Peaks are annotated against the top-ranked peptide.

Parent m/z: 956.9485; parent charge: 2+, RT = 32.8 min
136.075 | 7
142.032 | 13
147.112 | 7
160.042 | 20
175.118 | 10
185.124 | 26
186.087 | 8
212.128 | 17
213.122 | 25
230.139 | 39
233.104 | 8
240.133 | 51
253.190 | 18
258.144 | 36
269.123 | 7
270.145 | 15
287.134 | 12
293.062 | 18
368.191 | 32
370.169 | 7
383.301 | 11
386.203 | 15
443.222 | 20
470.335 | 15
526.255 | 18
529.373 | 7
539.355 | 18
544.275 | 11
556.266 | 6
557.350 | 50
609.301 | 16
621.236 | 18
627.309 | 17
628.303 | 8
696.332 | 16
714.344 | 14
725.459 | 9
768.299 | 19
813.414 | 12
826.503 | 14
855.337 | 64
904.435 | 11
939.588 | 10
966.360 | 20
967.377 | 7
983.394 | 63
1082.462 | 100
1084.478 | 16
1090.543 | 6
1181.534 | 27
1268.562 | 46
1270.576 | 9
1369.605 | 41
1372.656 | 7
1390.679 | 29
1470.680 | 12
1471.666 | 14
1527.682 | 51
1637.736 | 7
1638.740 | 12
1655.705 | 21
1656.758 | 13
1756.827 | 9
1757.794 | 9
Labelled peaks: 621.236 -> y5; 768.299 -> y6; 855.337 -> y7; 983.394 -> y8; 1082.462 -> y9; 1181.534 -> y10; 1268.562 -> y11; 1369.605 -> y12; 1527.682 -> y14; 258.144 -> b2; 386.203 -> b3; 443.222 -> b4; 544.275 -> b5; 966.360 -> y8-NH3; 1637.736 -> y15-H2O; 240.133 -> b2-H2O; 368.191 -> b3-H2O; 526.255 -> b5-H2O; 627.309 -> b6-H2O; 714.344 -> b7-H2O; 813.414 -> b8-H2O; 186.087 -> internal QG; 269.123 -> internal TQG-H2O; 287.134 -> internal TQG; 1638.740 -> y15-H2O isotope
ID: [Carbamidomethyl]-VTQGTTSVVQSFNRGDC[Carbamidomethyl]
Estimated probability: 0.70
Next best: none

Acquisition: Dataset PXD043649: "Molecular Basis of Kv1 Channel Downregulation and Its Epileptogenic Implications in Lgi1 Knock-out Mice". This sample is of Mus musculus origin. Recorded for this sample: extract: anti-Kv1.2 immunoprecipitate (CHAPS-solubilised). The digest was prepared with trypsin. Instrument of acquisition: Q Exactive.